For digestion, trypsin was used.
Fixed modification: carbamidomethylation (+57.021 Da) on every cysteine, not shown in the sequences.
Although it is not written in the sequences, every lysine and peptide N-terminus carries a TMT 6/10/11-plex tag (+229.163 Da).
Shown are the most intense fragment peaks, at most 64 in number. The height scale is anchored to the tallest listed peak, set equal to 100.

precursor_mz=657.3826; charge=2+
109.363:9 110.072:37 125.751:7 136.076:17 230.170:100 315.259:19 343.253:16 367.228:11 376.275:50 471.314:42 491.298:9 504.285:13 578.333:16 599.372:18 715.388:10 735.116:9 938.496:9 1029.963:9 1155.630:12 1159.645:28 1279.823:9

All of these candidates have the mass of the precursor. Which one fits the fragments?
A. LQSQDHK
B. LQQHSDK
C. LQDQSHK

B, sequence LQQHSDK.

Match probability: 99%
Fragment matches:
110.072,imm(H)
230.170,tag ion
315.259,a1
343.253,b1
376.275,y1
471.314,b2
491.298,y2
578.333,y3
599.372,b3
715.388,y4
938.496,b6